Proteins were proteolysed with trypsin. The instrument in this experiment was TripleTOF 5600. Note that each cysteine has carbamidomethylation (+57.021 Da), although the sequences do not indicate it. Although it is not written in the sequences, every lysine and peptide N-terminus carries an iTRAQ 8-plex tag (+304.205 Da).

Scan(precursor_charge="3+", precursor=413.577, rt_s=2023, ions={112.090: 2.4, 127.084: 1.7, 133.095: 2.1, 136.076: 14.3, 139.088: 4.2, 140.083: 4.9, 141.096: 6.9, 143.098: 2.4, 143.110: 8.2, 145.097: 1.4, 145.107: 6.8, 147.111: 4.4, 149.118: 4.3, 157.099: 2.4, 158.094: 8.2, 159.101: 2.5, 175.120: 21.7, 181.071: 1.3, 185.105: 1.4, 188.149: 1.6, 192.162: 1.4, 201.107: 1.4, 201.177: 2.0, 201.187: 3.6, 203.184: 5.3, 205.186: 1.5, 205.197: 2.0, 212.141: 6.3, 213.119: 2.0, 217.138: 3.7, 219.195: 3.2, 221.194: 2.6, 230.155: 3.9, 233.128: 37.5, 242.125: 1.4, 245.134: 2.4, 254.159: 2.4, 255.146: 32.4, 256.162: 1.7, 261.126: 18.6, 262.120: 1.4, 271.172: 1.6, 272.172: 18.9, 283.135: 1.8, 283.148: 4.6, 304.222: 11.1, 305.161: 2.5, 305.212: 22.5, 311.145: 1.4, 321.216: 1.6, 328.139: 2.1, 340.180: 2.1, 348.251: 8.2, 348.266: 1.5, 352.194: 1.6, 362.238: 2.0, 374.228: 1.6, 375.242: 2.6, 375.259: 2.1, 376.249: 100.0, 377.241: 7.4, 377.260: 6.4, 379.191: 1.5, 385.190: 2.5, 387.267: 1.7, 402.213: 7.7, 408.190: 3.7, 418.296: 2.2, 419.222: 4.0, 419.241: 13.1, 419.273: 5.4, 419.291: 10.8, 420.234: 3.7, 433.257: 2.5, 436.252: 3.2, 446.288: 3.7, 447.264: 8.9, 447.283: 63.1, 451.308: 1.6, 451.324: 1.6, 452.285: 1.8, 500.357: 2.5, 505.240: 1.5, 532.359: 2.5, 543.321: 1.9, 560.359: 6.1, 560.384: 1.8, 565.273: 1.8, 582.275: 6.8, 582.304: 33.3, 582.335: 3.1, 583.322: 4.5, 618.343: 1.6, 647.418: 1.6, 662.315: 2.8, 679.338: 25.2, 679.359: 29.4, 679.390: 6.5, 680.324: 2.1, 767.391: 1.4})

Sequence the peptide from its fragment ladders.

The neutral mass calculated from the precursor m/z 413.577 and charge 3+ is 1237.709 Da.

y series, reading in from the C-terminus, initial value water plus a proton (19.018):
y1 175.120: +156.102 = R
y2 272.172: +97.052 = P
y3 419.241: +147.069 = F
y4 582.304: +163.063 = Y
y5 679.359: +97.055 = P
Spacing between the final y ion and MH+: 559.36 = a gap consistent with R + V, after taking off the terminal +304.21

b series, read from the N-terminus, beginning at a proton (1.007):
b1 376.249: +375.242 = A with the terminal +304.21
b2 447.283: +71.034 = A

Between the cleavages of b 447.283 and y 679.359, by the precursor mass: 113.08 = L/I

Answer: the peptide is AALPYFPR, with calculated mass 1237.713 Da. These steps cannot tell L from I.

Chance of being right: 99%
Explained peaks: 175.120 is y1 | 272.172 is y2 | 419.241 is y3 | 582.304 is y4 | 679.359 is y5 | 340.180 is y5 2+ | 376.249 is b1 | 447.283 is b2 | 158.094 is y1-NH3 | 254.159 is y2-H2O | 255.146 is y2-NH3 | 402.213 is y3-NH3 | 565.273 is y4-NH3 | 348.251 is a1 | 419.291 is a2 | 233.128 is internal PY-CO | 261.126 is internal PY | 408.190 is internal PYF | 136.076 is imm(Y) | 305.212 is cleaved tag